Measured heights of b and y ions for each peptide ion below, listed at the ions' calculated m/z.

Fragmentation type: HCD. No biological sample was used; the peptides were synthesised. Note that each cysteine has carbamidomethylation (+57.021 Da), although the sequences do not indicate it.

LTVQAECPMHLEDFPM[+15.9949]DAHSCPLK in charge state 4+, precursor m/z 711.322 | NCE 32
147.11	46	y1
215.14	91	b2
260.20	12	y2
357.25	38	y3
371.19	19	y6++
406.71	22	y7++
517.28	18	y4
586.27	100	y10++
604.31	37	y5
604.94	6	y15+++
659.80	30	y11++
680.97	29	y17+++
734.31	26	y18+++
741.37	35	y6
777.33	8	y19+++
801.01	30	y20+++
812.41	27	y7
906.91	10	y15++
927.44	22	y8
1020.95	21	y17++
1074.47	10	y9
1171.52	26	y10
1201.01	18	y20++

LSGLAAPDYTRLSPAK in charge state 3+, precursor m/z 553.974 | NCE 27
147.11	3	y1
201.12	22	b2
218.15	1	y2
258.14	17	b3
315.20	7	y3
371.23	5	b4
402.23	1	y4
442.27	2	b5
468.27	6	y8++
513.30	1	b6
515.32	1	y5
525.78	1	y9++
574.31	70	y10++
609.83	51	y11++
645.35	100	y12++
671.42	1	y6
701.89	11	y13++
721.89	1	b14++
730.40	86	y14++
772.47	1	y7
773.91	61	y15++
935.53	2	y8
1050.56	2	y9
1145.59	2	b11
1147.61	20	y10
1218.65	2	y11
1289.68	1	y12

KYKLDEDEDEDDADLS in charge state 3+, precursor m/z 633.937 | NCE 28
106.05	17	y1
219.13	9	y2
292.17	3	b2
446.72	4	b7++
568.76	6	b9++
648.37	6	b5
690.79	11	b11++
748.31	32	b12++
783.83	13	b13++
841.34	100	b14++
897.88	5	b15++
1136.51	3	b9

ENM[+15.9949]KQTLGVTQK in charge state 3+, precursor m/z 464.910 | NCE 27
147.11	3	y1
238.15	1	y4++
244.09	1	b2
266.66	1	y5++
275.17	4	y2
323.20	3	y6++
373.72	1	y7++
374.67	4	b6++
376.22	20	y3
391.13	1	b3
431.21	1	b7++
475.29	8	y4
501.80	3	y9++
519.22	1	b4
532.31	100	y5
575.32	6	y10++
632.34	2	y11++
645.39	17	y6
647.28	2	b5
746.44	7	y7
748.33	8	b6
874.50	1	y8

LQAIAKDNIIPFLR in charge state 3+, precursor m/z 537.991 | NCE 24
175.12	1	y1
242.15	36	b2
266.67	15	y4++
288.20	1	y2
313.19	9	b3
323.21	4	y5++
370.72	1	b7++
379.75	1	y6++
426.27	3	b4
427.74	5	b8++
435.27	1	y3
436.77	1	y7++
484.28	18	b9++
494.28	6	y8++
497.31	2	b5
532.32	100	y4
540.82	8	b10++
558.33	3	y9++
589.35	1	b11++
593.85	10	y10++
625.40	1	b6
645.41	9	y5
650.39	13	y11++
685.91	94	y12++
740.43	1	b7
749.94	5	y13++
758.49	1	y6
854.47	4	b8
872.54	1	y7
967.56	16	b9
987.56	1	y8
1080.64	2	b10
1115.66	1	y9
1186.69	1	y10

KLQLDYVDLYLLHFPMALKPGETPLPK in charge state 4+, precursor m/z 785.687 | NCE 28
147.11	2	y1
242.19	14	b2
244.17	42	y2
370.24	5	b3
419.74	72	y8++
454.30	5	y4
483.33	4	b4
483.78	13	y9++
488.26	3	b8++
540.33	1	y10++
544.80	5	b9++
554.97	11	y15+++
575.85	1	y11++
592.67	6	y16+++
598.36	6	b5
620.34	1	b15+++
626.33	10	b10++
630.36	5	y17+++
682.88	6	b11++
684.39	1	y6
684.72	3	y18+++
687.70	1	b17+++
689.89	27	y13++
722.41	13	y19+++
725.40	1	b18+++
739.42	3	b12++
741.41	7	y7
760.75	3	y20+++
761.42	6	b6
763.43	26	y14++
793.78	2	y21+++
800.44	3	b20+++
807.95	17	b13++
819.45	1	b21+++
831.96	33	y15++
838.47	100	y8
848.13	3	y22+++
860.49	3	b7
862.47	1	b22+++
881.48	19	b14++
886.47	4	y23+++
888.50	14	y16++
896.15	2	b23+++
924.17	4	y24+++
945.04	7	y17++
966.19	12	b25+++
966.85	25	y25+++
975.51	13	b8
995.53	5	b16++
1004.55	5	y26+++
1026.57	5	y18++
1031.05	17	b17++
1083.11	1	y19++
1087.59	39	b18++
1088.60	42	b9
1140.63	2	y20++
1151.64	9	b19++
1251.66	7	b10
1329.21	1	y23++
1364.75	5	b11
1378.78	4	y13
1385.75	2	y24++
1477.83	6	b12

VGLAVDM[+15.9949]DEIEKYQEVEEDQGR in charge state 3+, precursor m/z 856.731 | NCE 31
157.10	29	b2
175.12	39	y1
270.18	67	b3
341.22	57	b4
360.20	57	y3
475.23	18	y4
604.27	42	y5
690.82	29	y11++
702.35	14	b7
733.31	58	y6
755.34	24	y12++
811.89	14	y13++
832.38	51	y7
933.92	35	y15++
961.42	63	y8
1007.44	25	y16++
1047.48	15	b18++
1064.95	100	y17++
1089.48	43	y9
1114.49	55	y18++
1150.01	26	y19++
1380.64	14	y11
1509.68	18	y12

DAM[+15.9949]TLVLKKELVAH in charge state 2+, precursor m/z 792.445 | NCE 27
156.08	100	y1
187.07	4	b2
227.11	59	y2
326.18	11	y3
334.11	13	b3
435.15	19	b4
439.27	7	y4
518.83	2	y9++
548.24	18	b5
568.31	7	y5
575.37	5	y10++
625.90	8	y11++
647.31	15	b6
679.39	3	b12++
696.40	23	y6
699.41	10	y12++
714.91	6	b13++
734.93	18	y13++
824.50	23	y7
937.58	34	y8
1016.58	5	b9
1036.65	32	y9
1145.62	6	b10
1149.74	9	y10
1250.78	9	y11
1258.71	7	b11
1357.78	20	b12
1428.81	29	b13

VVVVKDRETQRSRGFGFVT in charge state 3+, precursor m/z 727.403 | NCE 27
120.07	21	y1
199.14	61	b2
219.13	9	y2
298.21	31	b3
628.33	79	y11++
640.40	53	b6
655.88	11	b11++
770.90	100	y13++
828.42	9	y14++
870.45	10	y8
925.55	21	b8
942.00	10	y16++
981.54	10	b17++
991.53	17	y17++
1154.61	9	y10

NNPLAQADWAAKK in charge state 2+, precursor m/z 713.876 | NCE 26
147.11	5	y1
229.09	18	b2
275.21	3	y2
326.15	5	b3
346.24	2	y3
417.28	2	y4
439.23	6	b4
494.76	2	y9++
510.27	6	b5
551.31	1	y10++
599.83	100	y11++
603.36	8	y5
638.33	2	b6
656.85	8	y12++
709.36	2	b7
718.39	4	y6
789.43	8	y7
824.39	3	b8
917.48	12	y8
988.52	18	y9
1010.47	1	b9
1081.51	1	b10
1101.61	5	y10
1152.54	2	b11
1198.66	23	y11
1280.64	1	b12

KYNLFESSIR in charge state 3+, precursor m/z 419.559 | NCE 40
136.07	13	immonium Y
175.12	100	y1
188.12	1	y3++
231.64	1	y4++
288.20	19	y2
292.17	5	b2
375.24	32	y3
406.21	16	b3
462.27	72	y4
485.24	1	b8++
519.29	19	b4
591.31	47	y5
666.36	2	b5
738.38	3	y6